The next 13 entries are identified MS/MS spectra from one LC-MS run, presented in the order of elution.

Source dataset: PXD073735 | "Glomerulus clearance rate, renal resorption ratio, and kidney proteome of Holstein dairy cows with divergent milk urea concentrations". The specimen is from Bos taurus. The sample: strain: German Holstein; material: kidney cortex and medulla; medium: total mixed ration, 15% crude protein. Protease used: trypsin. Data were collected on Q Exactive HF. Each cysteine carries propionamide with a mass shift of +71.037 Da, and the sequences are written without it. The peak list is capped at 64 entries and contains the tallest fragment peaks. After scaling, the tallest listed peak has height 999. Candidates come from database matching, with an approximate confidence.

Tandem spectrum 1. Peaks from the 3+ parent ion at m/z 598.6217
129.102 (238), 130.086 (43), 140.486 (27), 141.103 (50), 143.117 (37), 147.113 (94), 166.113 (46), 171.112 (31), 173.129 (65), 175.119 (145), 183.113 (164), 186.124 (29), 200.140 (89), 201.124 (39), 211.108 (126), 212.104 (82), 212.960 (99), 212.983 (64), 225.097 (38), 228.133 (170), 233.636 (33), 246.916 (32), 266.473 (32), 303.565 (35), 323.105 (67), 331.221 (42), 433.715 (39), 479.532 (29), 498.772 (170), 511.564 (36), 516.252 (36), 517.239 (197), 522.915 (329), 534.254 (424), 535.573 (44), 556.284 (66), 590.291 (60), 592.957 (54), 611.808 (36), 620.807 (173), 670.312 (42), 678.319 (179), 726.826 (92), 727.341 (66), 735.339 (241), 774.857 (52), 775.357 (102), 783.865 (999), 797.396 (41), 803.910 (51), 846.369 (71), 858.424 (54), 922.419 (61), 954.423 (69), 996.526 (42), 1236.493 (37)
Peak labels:
y1 175.119
y2 331.221
y2++ 166.113
y8 996.526
y8++ 498.772
y9++ 556.284
y10++ 620.807
y11++ 678.319
y12++ 735.339
y13++ 783.865
y13+++ 522.915
b2 228.133
y7-NH3++ 433.715
y10-H2O++ 611.808
y12-NH3++ 726.826
y13-H2O++ 774.857
y13-NH3++ 775.357
b2-NH3 211.108
a2 200.140
p-NH3+++ 592.957
int NP 212.104
Putative IDs:
#1 LNPNDEDIHTANERR	very strong

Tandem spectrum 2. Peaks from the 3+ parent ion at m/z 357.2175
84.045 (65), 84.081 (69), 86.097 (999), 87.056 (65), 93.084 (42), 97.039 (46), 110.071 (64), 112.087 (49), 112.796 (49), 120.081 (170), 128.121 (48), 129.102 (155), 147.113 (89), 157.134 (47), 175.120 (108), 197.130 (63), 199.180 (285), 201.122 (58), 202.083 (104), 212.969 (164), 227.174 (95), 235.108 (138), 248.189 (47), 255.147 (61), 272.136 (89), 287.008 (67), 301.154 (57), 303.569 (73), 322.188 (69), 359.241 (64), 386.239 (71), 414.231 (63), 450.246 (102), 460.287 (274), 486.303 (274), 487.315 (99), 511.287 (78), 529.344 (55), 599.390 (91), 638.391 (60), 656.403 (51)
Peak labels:
y1 175.120
y3 359.241
y4 460.287
y6 656.403
b3 301.154
b4 414.231
b5 511.287
y6-H2O 638.391
a4 386.239
immonium L/I 86.097
immonium N 87.056
immonium R-NH3 112.087
Putative IDs:
#1 VSNIPVTAIR	very strong

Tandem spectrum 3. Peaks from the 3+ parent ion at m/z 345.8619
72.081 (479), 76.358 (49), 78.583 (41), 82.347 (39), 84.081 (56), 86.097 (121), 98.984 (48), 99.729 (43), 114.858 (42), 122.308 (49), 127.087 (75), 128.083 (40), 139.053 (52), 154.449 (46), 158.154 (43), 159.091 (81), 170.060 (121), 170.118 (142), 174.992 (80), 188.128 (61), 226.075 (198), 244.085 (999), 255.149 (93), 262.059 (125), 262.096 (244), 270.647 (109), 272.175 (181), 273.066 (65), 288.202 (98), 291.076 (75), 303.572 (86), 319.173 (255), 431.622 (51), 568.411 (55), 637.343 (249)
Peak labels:
y2 288.202
y4++ 270.647
y5 637.343
y5++ 319.173
immonium V 72.081
immonium L/I 86.097
immonium W 159.091
Putative IDs:
#1 VWIPHDLR	strong

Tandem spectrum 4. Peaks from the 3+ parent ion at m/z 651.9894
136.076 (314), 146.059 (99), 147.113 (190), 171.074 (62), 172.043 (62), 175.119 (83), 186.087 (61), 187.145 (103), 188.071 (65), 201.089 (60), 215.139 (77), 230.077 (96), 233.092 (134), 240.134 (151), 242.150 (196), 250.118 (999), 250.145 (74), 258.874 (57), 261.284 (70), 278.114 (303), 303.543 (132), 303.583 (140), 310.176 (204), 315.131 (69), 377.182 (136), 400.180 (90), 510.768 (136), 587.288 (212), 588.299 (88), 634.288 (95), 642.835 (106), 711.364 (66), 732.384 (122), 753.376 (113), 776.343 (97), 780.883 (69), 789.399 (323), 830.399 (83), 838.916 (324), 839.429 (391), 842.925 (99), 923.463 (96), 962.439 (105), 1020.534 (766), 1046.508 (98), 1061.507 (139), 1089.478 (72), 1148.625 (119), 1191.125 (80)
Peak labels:
y1 147.113
y2 310.176
y6 753.376
y9 1020.534
y9++ 510.768
y10 1148.625
y14++ 789.399
b2 278.114
b3 377.182
y14-NH3++ 780.883
a2 250.118
int NA 186.087
int DN 230.077
int QL 242.150
int NAE 315.131
int VDNA 400.180
immonium Y 136.076
Putative IDs:
#1 NYVDNAEKPGISDQLYK	strong

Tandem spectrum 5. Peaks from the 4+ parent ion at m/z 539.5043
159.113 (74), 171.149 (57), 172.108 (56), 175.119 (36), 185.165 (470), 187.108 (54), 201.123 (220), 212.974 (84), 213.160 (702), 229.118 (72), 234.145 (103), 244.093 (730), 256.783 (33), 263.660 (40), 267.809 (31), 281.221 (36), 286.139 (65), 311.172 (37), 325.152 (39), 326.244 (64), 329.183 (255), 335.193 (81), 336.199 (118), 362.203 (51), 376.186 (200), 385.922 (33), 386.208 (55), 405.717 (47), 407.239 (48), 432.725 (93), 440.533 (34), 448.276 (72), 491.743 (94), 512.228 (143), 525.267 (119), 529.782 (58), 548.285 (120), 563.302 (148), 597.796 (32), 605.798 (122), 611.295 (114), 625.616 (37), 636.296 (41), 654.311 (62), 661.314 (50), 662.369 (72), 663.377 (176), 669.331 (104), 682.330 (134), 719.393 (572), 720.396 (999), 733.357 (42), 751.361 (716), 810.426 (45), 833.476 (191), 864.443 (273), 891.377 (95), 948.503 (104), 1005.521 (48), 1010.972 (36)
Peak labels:
y1 175.119
y3 512.228
y4 611.295
y5 682.330
y6 810.426
y6++ 405.717
y8++ 491.743
y9++ 548.285
y10++ 605.798
b3 336.199
b4 407.239
b6 669.331
y11-H2O++ 661.314
a2 171.149
Putative IDs:
#1 VVHAFDM[Oxidation]EDLGDKAVYCR	strong
Probably co-isolated: AGDLGVDLTSK [z=2] - y2 234.145, b3 244.093, y3 335.193, y4 448.276, y5 563.302, y6 662.369, y7 719.393

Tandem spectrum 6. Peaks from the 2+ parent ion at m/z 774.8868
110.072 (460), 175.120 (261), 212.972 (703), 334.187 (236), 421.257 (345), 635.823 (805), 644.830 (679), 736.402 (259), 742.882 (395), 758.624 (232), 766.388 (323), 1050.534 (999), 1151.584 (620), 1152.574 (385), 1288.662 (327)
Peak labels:
y1 175.120
y3 421.257
y6 736.402
y8 1050.534
y9 1151.584
y10 1288.662
y10++ 644.830
y10-H2O++ 635.823
b3-CH4SO 334.187
immonium H 110.072
Putative IDs:
#1 LM[Oxidation]HTWQTVDFVR	very strong

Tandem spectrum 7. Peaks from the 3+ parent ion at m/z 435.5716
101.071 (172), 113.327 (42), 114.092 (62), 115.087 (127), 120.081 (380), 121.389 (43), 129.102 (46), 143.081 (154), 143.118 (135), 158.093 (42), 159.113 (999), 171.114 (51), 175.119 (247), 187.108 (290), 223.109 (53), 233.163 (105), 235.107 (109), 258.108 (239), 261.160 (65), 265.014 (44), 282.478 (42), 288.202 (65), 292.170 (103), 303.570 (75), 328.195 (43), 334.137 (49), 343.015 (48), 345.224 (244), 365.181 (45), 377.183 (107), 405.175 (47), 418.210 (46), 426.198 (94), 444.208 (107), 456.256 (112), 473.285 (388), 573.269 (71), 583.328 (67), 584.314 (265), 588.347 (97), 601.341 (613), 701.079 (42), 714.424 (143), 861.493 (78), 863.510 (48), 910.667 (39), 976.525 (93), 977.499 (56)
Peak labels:
y1 175.119
y2 288.202
y3 345.224
y4 473.285
y5 601.341
y6 714.424
y7 861.493
y8 976.525
b2 187.108
b5 444.208
y1-NH3 158.093
y3-NH3 328.195
y4-NH3 456.256
y5-NH3 584.314
b5-H2O 426.198
b6-H2O 573.269
a2 159.113
int AA-CO 115.087
int AA 143.081
int VA-CO 143.118
int VA 171.114
int FI-CO 233.163
int AAD 258.108
int FI 261.160
int ADF 334.137
int AADF 405.175
immonium Q 101.071
immonium F 120.081
Putative IDs:
#1 SVAADFIQQGIR	very strong

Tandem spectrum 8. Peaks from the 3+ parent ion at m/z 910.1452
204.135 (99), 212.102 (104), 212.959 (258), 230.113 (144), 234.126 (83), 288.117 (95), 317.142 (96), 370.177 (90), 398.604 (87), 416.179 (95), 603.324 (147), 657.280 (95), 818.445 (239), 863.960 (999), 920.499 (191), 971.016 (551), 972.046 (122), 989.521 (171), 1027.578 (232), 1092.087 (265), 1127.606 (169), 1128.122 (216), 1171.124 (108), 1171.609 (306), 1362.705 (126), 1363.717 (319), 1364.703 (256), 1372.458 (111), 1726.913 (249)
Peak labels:
y2 204.135
y17 1726.913
y17++ 863.960
y18++ 920.499
y19++ 971.016
y20++ 1027.578
y21++ 1092.087
y22++ 1127.606
y23++ 1171.124
b7-H2O 657.280
p++ 1364.703
int GGP 212.102
int TQ 230.113
int SAE 288.117
int TQS 317.142
Putative IDs:
#1 SATQSAEITIPVTFQARAQLGGPEAGK	strong

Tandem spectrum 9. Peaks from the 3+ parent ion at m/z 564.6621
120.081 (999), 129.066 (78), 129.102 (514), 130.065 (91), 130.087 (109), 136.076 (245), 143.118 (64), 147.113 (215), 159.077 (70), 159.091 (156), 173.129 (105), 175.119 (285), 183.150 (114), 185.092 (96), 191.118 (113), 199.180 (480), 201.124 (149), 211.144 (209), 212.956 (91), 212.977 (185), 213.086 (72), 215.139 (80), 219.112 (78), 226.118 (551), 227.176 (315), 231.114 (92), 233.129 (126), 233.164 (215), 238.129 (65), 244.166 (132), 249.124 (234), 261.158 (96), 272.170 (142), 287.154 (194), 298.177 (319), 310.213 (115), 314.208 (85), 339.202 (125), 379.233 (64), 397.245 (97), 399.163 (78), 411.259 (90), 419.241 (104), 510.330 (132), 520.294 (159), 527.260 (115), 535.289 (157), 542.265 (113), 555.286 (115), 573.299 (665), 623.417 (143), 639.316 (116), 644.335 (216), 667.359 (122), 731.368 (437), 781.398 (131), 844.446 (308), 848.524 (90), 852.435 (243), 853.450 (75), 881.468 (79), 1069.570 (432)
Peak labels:
y1 147.113
y2 261.158
y5 573.299
y5++ 287.154
y6 644.335
y7 731.368
y8 844.446
y10 1069.570
y10++ 535.289
b2 227.176
b3 314.208
b4 411.259
b6 623.417
b8 848.524
y1-H2O 129.102
y1-NH3 130.087
y5-H2O 555.286
a2 199.180
int LSP 298.177
int PIV 310.213
int PQI 339.202
int SPIV 397.245
Putative IDs:
#1 LLSPIVPQISAPQSNK	very strong
Probably co-isolated: EFANFTFPR [z=2] - y1 175.119, y2 272.170, y3 419.241, y5 667.359, y6 781.398, y7 852.435

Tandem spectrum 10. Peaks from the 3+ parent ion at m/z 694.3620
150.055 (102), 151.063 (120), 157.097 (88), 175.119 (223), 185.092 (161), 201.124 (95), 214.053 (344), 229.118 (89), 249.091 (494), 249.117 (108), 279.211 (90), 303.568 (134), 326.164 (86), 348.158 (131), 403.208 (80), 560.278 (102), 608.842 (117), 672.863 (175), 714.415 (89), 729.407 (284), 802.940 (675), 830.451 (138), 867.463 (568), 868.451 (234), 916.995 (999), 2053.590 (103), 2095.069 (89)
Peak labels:
y1 175.119
y12++ 672.863
y13++ 729.407
y14++ 802.940
y15++ 867.463
y16++ 916.995
b2 249.091
b3 348.158
b2-CH4SO 185.092
int LS 201.124
int VE 229.118
Putative IDs:
#1 TM[Oxidation]VEFLEQGEATLSVVRR	strong

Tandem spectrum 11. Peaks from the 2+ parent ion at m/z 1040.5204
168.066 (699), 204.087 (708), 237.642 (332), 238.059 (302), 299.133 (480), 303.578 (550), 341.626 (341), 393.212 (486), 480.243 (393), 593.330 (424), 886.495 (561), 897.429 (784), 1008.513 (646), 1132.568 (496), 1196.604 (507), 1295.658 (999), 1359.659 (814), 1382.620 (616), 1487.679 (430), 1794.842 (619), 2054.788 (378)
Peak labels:
y8 886.495
y10 1196.604
y11 1359.659
b3 393.212
b4 480.243
b5 593.330
y11-CH4SO 1295.658
Putative IDs:
#1 TKYSLQYYM[Oxidation]GLAEELVR	strong

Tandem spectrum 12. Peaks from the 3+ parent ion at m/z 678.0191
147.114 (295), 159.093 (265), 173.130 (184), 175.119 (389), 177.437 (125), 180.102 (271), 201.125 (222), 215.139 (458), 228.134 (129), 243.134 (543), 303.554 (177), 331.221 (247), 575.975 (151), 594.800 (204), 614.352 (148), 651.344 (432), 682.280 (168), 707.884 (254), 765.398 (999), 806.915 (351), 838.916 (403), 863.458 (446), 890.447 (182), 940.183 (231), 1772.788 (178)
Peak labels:
y1 175.119
y2 331.221
y10++ 594.800
y11++ 651.344
y12++ 707.884
y13++ 765.398
y14++ 838.916
b2 243.134
y14-CH4SO++ 806.915
a2 215.139
int LS-CO 173.130
int LS 201.125
Putative IDs:
#1 LELM[Oxidation]DIIAENVLSEDRR	very strong

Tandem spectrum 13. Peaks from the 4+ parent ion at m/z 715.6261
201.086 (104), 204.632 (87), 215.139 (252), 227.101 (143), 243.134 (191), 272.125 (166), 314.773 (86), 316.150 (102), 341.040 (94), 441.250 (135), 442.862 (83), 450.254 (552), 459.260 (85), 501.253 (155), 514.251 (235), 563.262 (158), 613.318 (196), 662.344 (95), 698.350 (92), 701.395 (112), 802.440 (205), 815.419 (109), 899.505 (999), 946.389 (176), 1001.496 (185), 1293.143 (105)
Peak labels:
y3 441.250
y5 701.395
y6 802.440
y7 899.505
y7++ 450.254
b2 243.134
b5 514.251
b6 613.318
a2 215.139
int EA 201.086
int PE 227.101
int AEA 272.125
int EVS 316.150
int PTFL 459.260
Putative IDs:
#1 LEAEAVPEVSEKYEISSVPTFLFFK	strong